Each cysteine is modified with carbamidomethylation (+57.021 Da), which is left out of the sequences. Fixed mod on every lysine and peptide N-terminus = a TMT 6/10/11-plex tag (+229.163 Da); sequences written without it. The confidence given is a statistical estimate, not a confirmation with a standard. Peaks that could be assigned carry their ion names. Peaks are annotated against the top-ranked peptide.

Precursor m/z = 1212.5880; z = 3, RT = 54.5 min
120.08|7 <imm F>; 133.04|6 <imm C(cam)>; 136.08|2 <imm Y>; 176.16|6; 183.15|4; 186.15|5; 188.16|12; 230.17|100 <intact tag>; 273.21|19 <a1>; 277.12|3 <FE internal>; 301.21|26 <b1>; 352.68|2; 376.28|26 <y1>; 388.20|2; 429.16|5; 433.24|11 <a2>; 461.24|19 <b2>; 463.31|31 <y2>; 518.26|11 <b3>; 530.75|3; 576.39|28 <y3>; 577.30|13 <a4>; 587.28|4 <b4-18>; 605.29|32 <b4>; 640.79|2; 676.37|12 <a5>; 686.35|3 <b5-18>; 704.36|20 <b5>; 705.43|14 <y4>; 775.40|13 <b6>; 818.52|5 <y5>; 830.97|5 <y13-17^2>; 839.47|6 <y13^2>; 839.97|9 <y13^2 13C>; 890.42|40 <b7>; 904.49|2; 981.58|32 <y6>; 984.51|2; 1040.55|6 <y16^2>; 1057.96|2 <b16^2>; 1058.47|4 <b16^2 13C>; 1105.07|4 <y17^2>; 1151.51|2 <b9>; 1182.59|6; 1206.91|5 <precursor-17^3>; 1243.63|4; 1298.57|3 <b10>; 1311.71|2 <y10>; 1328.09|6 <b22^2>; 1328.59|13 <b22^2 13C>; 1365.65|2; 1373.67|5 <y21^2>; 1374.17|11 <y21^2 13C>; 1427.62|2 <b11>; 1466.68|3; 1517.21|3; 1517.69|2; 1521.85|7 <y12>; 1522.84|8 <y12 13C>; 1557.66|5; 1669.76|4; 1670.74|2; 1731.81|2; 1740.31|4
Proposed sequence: ACGSVADCTFEELCERPLGASDYLELSK
Certainty: 99%
Modified residues: only the fixed ones
Elemental formula: C149[13C]8H249N37[15N]2O53S3
Monoisotopic mass: 3634.7359 Da
Cleavages seen: 20 of 27
Protein match: AFG1-like ATPase (Afg1l, Q3V384)
Order taken from the database: C8-T9, L13-E15, P17-L18, G19-D22

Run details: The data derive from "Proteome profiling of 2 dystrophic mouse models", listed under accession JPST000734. Taxon: Mus musculus. Sample conditions: strain: C57BL/6 background; material: tibialis anterior muscle; health: mixed: healthy and Duchenne muscular dystrophy models; multiplexed genotypes: wild type, mdx, mdx52 (3 mice each); fraction: IEF fraction 21. Digestion was done with trypsin. Mass spectrometer: Q Exactive. Fragmentation method: HCD.